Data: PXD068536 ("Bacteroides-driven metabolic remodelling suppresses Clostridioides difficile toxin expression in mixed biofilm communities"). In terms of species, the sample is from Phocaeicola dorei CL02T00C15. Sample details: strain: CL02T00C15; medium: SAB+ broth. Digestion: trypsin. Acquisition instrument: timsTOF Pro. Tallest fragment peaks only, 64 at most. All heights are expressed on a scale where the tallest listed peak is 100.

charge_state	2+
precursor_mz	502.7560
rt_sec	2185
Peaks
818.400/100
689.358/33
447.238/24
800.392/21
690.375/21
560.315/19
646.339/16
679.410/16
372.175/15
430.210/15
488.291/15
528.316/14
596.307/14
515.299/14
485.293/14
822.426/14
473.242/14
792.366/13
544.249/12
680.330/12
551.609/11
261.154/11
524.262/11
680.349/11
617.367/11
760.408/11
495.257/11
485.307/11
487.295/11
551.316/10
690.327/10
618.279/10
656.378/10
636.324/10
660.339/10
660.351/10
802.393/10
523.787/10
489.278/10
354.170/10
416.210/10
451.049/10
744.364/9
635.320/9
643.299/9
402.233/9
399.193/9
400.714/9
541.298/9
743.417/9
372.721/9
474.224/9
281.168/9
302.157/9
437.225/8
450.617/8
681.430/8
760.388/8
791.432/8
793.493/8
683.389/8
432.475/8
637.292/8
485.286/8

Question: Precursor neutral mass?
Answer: It comes to 1003.497 Da, via (m/z − 1.00728) × 2.

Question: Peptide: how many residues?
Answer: 8 amino acid residues.

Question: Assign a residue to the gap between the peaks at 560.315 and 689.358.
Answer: The gap is 129.043, which matches glutamate (E), residue mass 129.043.

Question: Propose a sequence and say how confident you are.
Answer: SVEELWNK
Reliability: confident, 99%

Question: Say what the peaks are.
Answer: 261.154: y2, 372.175: int(EEL), 430.210: y3-NH3, 560.315: y4, 689.358: y5, 800.392: y6-H2O, 818.400: y6

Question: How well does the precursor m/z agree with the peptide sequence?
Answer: We calculate m/z 502.7560, so the error is 0.0 ppm.